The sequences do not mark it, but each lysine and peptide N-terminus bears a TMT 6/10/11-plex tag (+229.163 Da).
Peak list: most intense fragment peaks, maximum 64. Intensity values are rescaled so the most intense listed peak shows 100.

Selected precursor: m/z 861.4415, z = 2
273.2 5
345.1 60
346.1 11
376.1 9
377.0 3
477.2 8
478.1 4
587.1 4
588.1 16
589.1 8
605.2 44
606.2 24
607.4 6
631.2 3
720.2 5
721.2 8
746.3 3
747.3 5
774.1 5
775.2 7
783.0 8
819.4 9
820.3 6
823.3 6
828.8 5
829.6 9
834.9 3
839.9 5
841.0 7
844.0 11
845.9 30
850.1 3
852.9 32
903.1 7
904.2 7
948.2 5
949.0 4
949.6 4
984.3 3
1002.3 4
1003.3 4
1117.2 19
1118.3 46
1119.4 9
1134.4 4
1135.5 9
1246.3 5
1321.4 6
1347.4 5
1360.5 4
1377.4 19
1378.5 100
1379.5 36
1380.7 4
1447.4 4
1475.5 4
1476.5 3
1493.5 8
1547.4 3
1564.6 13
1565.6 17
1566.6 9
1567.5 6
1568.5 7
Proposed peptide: N(deam)GWGEEVDQTK (secure, 98%)
Chemical formula: C69[13C]8H118N16[15N]2O26
Precursor mass error: +0.6 ppm
Explained intensity: 31%
Backbone bonds with an ion: 8 of 10
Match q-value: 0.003
Protein's organism: Homo sapiens
Neutral mass: 1720.868 Da
Stretches of unproven order: G2-W3, G4-E5
Peak labels:
mz,ion
376.1,y1
477.2,y2
605.2,y3
720.2,y4
819.4,y5
1134.4,y8
1377.4,y10
345.1,b1
588.1,b3
774.1,b5
903.1,b6
1002.3,b7
1117.2,b8
1360.5,y10-NH3
984.3,b7-H2O
746.3,a5
377.0,y1 isotope
589.1,b3 isotope

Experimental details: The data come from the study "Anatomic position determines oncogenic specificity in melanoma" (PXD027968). The analysed material came from Homo sapiens. Experimental condition: strain: WM3918; material: melanoma cells; genotype: CRKL overexpression; extract: anti-V5 immunoprecipitation; multiplexed groups: V5-tagged CRKL bait (6 replicates) and untagged CRKL control (5 replicates). Digested with trypsin. Acquisition details: instrument Orbitrap Fusion Lumos, fragmentation CID. Expect fragment mass errors of up to 0.5 m/z.